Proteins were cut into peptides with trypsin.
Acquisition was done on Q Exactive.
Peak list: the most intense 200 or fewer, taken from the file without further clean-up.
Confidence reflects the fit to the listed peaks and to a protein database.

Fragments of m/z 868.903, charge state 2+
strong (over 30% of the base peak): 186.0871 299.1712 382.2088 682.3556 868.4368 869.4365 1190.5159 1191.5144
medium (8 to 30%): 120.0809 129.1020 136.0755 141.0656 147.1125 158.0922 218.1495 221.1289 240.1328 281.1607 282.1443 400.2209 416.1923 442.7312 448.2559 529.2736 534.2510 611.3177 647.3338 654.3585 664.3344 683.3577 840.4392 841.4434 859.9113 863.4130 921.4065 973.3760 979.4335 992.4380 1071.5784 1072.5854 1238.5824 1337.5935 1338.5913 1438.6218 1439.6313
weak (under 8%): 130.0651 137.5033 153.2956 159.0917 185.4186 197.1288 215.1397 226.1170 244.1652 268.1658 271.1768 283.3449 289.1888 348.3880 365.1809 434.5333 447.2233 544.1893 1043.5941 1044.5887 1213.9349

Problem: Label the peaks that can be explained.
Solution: imm(F) 120.0809, y1-18 129.1020, y1 147.1125, a2 158.0922, b2 186.0871, LT-18 internal 197.1288, LT internal 215.1397, y2 218.1495, a3 271.1768, b3-18 281.1607, b3-17 282.1443, b3 299.1712, b4-18 382.2088, b4 400.2209, y4 447.2233, b5-18 529.2736, y5 534.2510, PDDSE internal 544.1893, y6 647.3338, y8 863.4130, y11 1190.5159, y11 isotope 1191.5144, y12 1337.5935, y12 isotope 1338.5913, y13 1438.6218, y13 isotope 1439.6313

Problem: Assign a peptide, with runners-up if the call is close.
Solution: NALTFPDDSEISNDAK - 99%

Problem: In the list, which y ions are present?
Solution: y1, y2, y4, y5, y6, y8, y11, y12 and y13.

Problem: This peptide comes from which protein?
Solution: Rho-associated protein kinase (rock1, A0A8C4ERE8), residues 295 to 310.

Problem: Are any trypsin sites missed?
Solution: The peptide contains none.

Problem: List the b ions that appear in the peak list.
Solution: b2, b3 and b4.